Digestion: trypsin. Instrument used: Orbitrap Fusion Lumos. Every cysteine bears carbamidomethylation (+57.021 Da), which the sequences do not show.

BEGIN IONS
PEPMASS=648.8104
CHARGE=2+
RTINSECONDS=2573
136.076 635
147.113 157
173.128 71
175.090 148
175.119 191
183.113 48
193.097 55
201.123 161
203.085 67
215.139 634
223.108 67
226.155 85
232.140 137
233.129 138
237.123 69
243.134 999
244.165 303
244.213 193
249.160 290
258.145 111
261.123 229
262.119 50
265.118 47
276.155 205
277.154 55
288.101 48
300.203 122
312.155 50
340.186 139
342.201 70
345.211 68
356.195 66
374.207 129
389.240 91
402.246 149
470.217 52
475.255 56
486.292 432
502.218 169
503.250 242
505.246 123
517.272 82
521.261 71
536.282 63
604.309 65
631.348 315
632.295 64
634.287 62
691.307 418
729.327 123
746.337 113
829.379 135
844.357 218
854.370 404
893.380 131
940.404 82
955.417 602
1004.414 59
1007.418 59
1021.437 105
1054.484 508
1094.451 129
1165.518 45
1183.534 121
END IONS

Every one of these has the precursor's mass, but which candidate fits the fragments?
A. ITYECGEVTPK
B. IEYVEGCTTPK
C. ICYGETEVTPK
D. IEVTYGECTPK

D
b and y ions that find a matching peak: 5 for A, 6 for B, 4 for C and 12 for D.

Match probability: 0.99
Assigned peaks: y1 (147.11), y2 (244.17), y3 (345.21), y4 (505.25), y5 (634.29), y6 (691.31), y7 (854.37), y8 (955.42), y9 (1054.48), y10 (1183.53), b2 (243.13), b3 (342.20), y2-H2O (226.16), y10-H2O (1165.52), a2 (215.14), int(VT-CO) (173.13), int(VT-H2O) (183.11), int(VT) (201.12), int(TY-CO) (237.12), int(TY) (265.12), imm(Y) (136.08)